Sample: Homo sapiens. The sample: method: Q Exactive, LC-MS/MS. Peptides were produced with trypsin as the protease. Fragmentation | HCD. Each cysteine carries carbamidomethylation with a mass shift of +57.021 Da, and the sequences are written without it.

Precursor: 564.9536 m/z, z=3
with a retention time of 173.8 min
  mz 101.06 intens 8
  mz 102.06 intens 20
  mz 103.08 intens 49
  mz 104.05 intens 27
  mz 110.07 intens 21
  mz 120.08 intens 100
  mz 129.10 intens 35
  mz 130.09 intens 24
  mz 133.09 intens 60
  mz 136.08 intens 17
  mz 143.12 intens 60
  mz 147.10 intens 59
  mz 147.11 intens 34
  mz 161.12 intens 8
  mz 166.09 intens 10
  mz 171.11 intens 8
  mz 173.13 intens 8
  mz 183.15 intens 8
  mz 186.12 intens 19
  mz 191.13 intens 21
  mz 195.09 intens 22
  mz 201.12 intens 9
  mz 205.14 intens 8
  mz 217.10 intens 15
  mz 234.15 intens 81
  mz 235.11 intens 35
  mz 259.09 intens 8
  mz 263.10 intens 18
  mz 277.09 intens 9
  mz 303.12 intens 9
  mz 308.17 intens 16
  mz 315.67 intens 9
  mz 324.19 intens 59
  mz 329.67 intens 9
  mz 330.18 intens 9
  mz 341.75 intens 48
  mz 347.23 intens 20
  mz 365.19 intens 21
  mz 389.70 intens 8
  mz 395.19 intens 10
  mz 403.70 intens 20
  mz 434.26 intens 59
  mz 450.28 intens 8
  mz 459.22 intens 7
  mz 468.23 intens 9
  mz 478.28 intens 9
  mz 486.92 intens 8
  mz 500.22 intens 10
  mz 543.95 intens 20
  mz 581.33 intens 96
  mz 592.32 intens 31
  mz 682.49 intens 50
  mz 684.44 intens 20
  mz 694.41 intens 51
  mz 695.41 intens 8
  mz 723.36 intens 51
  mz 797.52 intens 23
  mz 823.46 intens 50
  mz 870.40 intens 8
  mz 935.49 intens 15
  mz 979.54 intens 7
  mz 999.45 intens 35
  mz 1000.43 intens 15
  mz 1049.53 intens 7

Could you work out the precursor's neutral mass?
Neutral mass = 3 × (m/z − 1.00728) = 1691.839 Da.

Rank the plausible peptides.
GLGHINMM[Oxidation]ELFSISK
ID confidence: 0.95

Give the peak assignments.
102.06 [imm. E]; 104.05 [imm. M]; 110.07 [imm. H]; 120.08 [imm. F]; 129.10 [y1-H2O]; 130.09 [y1-NH3]; 143.12 [a2]; 147.11 [y1]; 171.11 [b2]; 173.13 [internal SI-CO]; 195.09 [internal GH]; 201.12 [internal SI]; 217.10 [internal FS-H2O]; 234.15 [y2]; 235.11 [internal FS]; 277.09 [internal M[Oxidation]E]; 308.17 [internal LGH]; 347.23 [y3]; 365.19 [b4]; 434.26 [y4]; 450.28 [a5]; 478.28 [b5]; 500.22 [b9²⁺]; 581.33 [y5]; 592.32 [b6]; 694.41 [y6]; 723.36 [b7]; 823.46 [y7]; 870.40 [b8]; 999.45 [b9]

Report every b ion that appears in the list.
b2, b4, b5, b6, b7, b8 and b9.